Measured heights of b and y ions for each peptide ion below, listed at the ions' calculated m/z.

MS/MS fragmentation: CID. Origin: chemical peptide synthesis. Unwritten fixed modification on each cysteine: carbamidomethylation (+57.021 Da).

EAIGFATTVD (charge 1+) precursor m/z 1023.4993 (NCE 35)
506.246 4 y5
518.261 10 b5
589.298 24 b6
653.314 2 y6
690.346 22 b7
710.336 16 y7
791.393 33 b8
823.420 14 y8
890.462 100 b9

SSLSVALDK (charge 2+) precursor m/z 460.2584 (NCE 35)
147.113 9 y1
175.071 22 b2
262.140 10 y2
288.155 8 b3
373.226 32 y7 2+
375.187 22 b4
416.742 3 y8 2+
446.261 36 y4
474.256 5 b5
545.293 34 b6
632.361 100 y6
658.377 4 b7
745.445 87 y7
773.404 4 b8
832.477 3 y8

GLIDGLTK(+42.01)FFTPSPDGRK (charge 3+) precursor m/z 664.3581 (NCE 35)
284.197 5 b3
360.235 1 y3
378.704 3 y7 2+
399.224 5 b4
429.227 7 y8 2+
456.245 2 b5
502.762 1 y9 2+
569.329 4 b6
572.315 1 y5
576.296 6 y10 2+
711.872 22 y12 2+
756.400 2 y7
768.414 7 y13 2+
796.925 39 y14 2+
840.483 1 b8
854.439 100 y15 2+
857.448 10 y8
910.981 71 y16 2+
1134.619 1 b10

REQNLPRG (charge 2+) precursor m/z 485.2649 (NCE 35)
286.151 10 b2
321.172 2 b5 2+
329.193 19 y3
407.214 6 y7 2+
414.210 8 b3
442.277 15 y4
447.749 87 b7 2+
528.253 25 b4
556.320 11 y5
641.337 100 b5
684.379 34 y6
738.389 4 b6
813.421 31 y7

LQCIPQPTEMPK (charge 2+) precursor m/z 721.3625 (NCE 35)
242.150 7 b2
244.166 2 y2
375.206 2 y3
402.181 17 b3
464.234 2 y8 2+
515.265 23 b4
600.791 6 y10 2+
664.820 3 y11 2+
702.349 11 y6
740.376 5 b6
830.408 1 y7
927.460 100 y8
1040.544 10 y9
1067.519 3 b9
1198.559 6 b10
1200.575 27 y10

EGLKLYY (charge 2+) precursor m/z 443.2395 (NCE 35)
182.081 100 y1
345.145 21 y2
428.250 3 b4
458.229 16 y3
586.324 13 y4
704.398 18 b6